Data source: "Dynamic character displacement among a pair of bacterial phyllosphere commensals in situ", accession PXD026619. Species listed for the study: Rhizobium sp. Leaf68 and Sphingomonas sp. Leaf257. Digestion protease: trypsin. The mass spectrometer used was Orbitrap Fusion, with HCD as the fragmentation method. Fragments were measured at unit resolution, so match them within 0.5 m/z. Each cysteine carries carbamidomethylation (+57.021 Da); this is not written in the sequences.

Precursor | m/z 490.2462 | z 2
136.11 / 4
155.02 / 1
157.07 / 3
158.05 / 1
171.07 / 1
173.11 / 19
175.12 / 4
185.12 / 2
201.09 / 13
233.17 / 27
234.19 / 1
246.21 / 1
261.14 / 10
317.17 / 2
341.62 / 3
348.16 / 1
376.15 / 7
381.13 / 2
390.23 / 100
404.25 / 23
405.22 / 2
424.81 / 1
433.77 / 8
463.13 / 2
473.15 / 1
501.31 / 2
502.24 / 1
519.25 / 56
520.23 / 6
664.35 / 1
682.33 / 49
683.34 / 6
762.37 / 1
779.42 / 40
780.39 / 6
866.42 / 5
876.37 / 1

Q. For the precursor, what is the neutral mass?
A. 978.478 Da, calculated as (m/z − 1.00728) × 2.

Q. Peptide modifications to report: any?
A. None.

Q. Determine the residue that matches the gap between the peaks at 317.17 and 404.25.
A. Observed 87.08, residue mass 87.03, matched to serine (S).

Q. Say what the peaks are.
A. 136.11 [immonium Y], 157.07 [y1-H2O], 173.11 [a2], 175.12 [y1], 201.09 [b2], 246.21 [y2], 317.17 [y3], 341.62 [y6^2], 381.13 [y7-H2O^2], 390.23 [y7^2], 404.25 [y4], 405.22 [y4 M+1], 433.77 [y8^2], 519.25 [y5], 520.23 [y5 M+1], 664.35 [y6-H2O], 682.33 [y6], 683.34 [y6 M+1], 779.42 [y7], 780.39 [y7 M+1], 866.42 [y8]

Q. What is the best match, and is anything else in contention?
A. ISPYDSAAR (confidence 0.99)

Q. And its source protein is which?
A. Peptide chain release factor 2 (prfB, A0A7Y7URR1, Sphingomonas sanguinis), residues 202 to 210; the same sequence is also encoded elsewhere (other genes: 1).

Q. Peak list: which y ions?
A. y1, y2, y3, y4, y5, y6, y7 and y8.